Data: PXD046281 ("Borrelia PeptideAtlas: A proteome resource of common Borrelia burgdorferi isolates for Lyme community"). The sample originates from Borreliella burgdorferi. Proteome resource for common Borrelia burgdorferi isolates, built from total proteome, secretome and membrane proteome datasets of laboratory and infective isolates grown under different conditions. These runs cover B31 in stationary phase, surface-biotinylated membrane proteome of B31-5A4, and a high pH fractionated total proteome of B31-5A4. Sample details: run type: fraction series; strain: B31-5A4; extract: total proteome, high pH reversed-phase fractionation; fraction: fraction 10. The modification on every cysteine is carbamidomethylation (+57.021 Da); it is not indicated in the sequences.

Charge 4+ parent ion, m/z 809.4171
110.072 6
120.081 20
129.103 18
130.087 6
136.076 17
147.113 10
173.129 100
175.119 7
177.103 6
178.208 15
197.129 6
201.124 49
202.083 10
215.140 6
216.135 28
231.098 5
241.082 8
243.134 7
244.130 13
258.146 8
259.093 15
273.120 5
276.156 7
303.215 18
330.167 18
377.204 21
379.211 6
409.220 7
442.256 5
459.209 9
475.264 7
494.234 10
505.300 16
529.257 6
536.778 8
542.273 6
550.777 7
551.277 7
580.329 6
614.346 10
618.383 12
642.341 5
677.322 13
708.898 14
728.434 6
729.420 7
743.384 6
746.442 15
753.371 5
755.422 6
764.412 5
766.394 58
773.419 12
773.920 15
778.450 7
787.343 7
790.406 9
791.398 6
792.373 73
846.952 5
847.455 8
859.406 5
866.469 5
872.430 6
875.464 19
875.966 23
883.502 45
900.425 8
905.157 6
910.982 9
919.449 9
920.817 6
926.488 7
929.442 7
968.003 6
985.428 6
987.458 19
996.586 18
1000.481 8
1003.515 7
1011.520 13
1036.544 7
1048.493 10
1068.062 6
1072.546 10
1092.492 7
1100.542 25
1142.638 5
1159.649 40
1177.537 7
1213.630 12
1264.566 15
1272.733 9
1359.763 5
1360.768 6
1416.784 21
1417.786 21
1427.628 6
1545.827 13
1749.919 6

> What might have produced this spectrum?
SLEEPM(+15.99)RQIISNAGFEGSIYIHQIKTEK
How sure: 99%
Alternative assignments: none found

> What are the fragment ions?
110.072 H immonium, 120.081 F immonium, 129.103 y1-H2O, 130.087 y1-NH3, 136.076 Y immonium, 147.113 y1, 173.129 a2, 201.124 b2, 202.083 int SN, 215.140 int LE-CO, 231.098 int TE, 241.082 int EE-H2O, 243.134 int LE, 258.146 y2-H2O, 259.093 int EE, 273.120 int SNA, 276.156 y2, 330.167 b3, 377.204 y3, 379.211 int IHQ, 442.256 y7 2+, 459.209 b4, 494.234 b8 2+, 505.300 y4, 529.257 int PM(+15.99)RQ, 542.273 int YIHQ, 550.777 b9 2+, 551.277 b9 2+ isotope, 580.329 y9 2+, 618.383 y5, 642.341 int PM(+15.99)RQI, 708.898 y12 2+, 728.434 y6-H2O, 729.420 y6-NH3, 746.442 y6, 755.422 int PM(+15.99)RQII, 764.412 y13-H2O 2+, 773.419 y13 2+, 773.920 y13 2+ isotope, 846.952 y14 2+, 847.455 y14 2+ isotope, 859.406 b7, 866.469 y7-NH3, 875.464 y15 2+, 875.966 y15 2+ isotope, 883.502 y7, 910.982 y16 2+, 929.442 b17-H2O 2+, 968.003 y17 2+, 987.458 b8, 996.586 y8, 1011.520 y18 2+, 1036.544 b9-CH4SO, 1068.062 y19 2+, 1072.546 a9, 1100.542 b9, 1159.649 y9, 1213.630 b10, 1272.733 y10, 1359.763 y11, 1360.768 y11 isotope, 1416.784 y12, 1417.786 y12 isotope, 1545.827 y13, 1749.919 y15

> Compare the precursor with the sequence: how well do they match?
The theoretical value, m/z 809.4170, yields a relative error of +0.1 ppm.

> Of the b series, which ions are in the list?
b2, b3, b4, b7, b8, b9 and b10.

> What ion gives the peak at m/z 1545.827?
The ion y13 gives the peak at m/z 1545.827; it corresponds to the last 13 residues (EGSIYIHQIKTEK), charge 1+.

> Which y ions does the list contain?
y1, y2, y3, y4, y5, y6, y7, y8, y9, y10, y11, y12, y13, y14, y15, y16, y17, y18 and y19.